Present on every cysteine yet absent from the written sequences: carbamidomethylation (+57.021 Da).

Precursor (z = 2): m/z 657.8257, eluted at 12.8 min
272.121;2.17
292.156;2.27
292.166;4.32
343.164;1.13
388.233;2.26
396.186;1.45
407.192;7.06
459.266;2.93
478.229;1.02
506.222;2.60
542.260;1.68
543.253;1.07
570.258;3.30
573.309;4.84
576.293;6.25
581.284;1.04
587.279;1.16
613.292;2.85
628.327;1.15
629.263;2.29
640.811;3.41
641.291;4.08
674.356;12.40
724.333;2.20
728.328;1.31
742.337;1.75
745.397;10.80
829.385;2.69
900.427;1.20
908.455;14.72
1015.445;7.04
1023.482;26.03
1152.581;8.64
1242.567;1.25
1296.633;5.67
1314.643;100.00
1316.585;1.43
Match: YKDYATNAAAAR (very high, 99%)
Modifications: none
Chemical formula: C57H87N17O19
Theoretical neutral mass: 1313.6364 Da
Share of listed intensity explained: 80%
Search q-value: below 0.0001
Source protein: Thiazole synthase (thiG, B8GWN0)
Protein positions: 36-47
Species: Caulobacter vibrioides
Residues whose order the peaks leave open: A9-R12
Fragment matches: 292.166 (b2) | 388.233 (y4) | 407.192 (b3) | 459.266 (y5) | 478.229 (internal KDYA) | 542.260 (a4) | 570.258 (b4) | 573.309 (y6) | 576.293 (y11++) | 641.291 (b5) | 674.356 (y7) | 724.333 (b6-H2O) | 742.337 (b6) | 745.397 (y8) | 908.455 (y9) | 1023.482 (y10) | 1314.643 (parent)
Probable co-eluting peptide: AAGVDATVDDHSR, 2+, precursor 657.30. Ions: 629.263 (y5) | 728.328 (y6) | 1015.445 (y9) | 1242.567 (y12)

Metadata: The sample analysed here came from Caulobacter vibrioides NA1000. Sample conditions: strain: NA1000; medium: PYE. Proteolytic enzyme: trypsin. Mass spectrometer used: timsTOF Pro.